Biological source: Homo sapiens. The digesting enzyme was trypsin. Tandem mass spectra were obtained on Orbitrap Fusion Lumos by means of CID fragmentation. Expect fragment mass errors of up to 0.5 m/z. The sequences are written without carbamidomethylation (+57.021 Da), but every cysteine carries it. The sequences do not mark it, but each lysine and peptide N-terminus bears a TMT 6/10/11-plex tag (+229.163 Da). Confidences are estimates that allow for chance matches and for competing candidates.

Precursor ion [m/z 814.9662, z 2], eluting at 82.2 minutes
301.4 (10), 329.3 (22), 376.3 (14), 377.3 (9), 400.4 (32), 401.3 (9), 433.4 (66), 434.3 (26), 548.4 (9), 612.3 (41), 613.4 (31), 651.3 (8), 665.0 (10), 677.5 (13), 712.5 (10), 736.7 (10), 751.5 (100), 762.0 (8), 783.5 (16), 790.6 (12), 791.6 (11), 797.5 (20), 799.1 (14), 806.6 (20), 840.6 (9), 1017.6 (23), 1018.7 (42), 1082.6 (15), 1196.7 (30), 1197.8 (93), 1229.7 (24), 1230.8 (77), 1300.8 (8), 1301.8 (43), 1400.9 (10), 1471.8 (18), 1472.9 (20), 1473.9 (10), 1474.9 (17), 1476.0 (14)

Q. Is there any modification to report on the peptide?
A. No, there is none to report.

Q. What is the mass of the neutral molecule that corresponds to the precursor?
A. First m/z − 1.00728, then × 2: 1627.918 Da.

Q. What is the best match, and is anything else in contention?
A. VAPDVQIEDGK
Chance of being right: 99%
Close rivals: -

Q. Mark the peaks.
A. 301.4 = a1, 329.3 = b1, 376.3 = y1, 400.4 = b2, 401.3 = b2 iso1, 433.4 = y2, 434.3 = y2 iso1, 548.4 = y3, 612.3 = b4, 677.5 = y4, 790.6 = y5, 1017.6 = y7, 1196.7 = b9, 1229.7 = y9, 1300.8 = y10

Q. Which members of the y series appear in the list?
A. y1, y2, y3, y4, y5, y7, y9 and y10.